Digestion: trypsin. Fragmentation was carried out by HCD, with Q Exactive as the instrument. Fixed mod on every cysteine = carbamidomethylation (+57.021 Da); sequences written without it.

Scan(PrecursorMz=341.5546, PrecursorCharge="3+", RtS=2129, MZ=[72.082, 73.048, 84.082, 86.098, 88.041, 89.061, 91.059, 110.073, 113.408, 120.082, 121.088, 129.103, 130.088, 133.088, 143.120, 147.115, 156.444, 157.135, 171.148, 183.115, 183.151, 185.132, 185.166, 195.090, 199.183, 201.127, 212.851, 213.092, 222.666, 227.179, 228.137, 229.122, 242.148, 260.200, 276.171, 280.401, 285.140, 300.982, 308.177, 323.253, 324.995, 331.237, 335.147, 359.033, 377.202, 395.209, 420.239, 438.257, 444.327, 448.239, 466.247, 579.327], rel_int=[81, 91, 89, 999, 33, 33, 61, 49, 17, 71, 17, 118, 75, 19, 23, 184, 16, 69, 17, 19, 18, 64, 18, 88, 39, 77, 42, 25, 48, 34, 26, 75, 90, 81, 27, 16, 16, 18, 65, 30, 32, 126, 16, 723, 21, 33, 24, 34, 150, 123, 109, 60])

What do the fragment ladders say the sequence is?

Precursor neutral mass is 1021.642 Da (m/z 341.5546, charge state 3+).

y ladder, starting at 19.018 for water plus a proton, read from the C-terminus:
y1 147.115: +128.097 = K
y2 260.200: +113.085 = L/I
y3 331.237: +71.037 = A
y4 444.327: +113.090 = L/I
The whole peptide (MH+) lies 578.32 above the last y ion, matching residues not identified by this step

Series: b; read from: N-terminus; start: a proton (1.007):
b2 195.090: +194.083 = a gap (could be G + H, in either order)
b3 308.177: +113.087 = L/I
b4 395.209: +87.032 = S
b5 466.247: +71.038 = A
b6 579.327: +113.080 = L/I

So far the sequence reads [gap 194.083]LSALLALK, with masses in place of the unread parts. L = Leu or Ile.

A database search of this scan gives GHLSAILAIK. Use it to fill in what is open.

194.083 Da is GH, whose residues add up to 194.080.
Calculated mass 1021.628 Da; observed 1021.642 Da.

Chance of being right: 99%
Peak labels:
84.082	immonium K-NH3
86.098	immonium L/I
110.073	immonium H
129.103	y1-H2O
130.088	y1-NH3
147.115	y1
157.135	internal AI-CO
183.115	internal LS-H2O
185.132	internal AI
195.090	b2
199.183	internal IL-CO
201.127	internal LS
222.666	y4 2+
227.179	internal IL
260.200	y2
308.177	b3
331.237	y3
377.202	b4-H2O
395.209	b4
444.327	y4
448.239	b5-H2O
466.247	b5
579.327	b6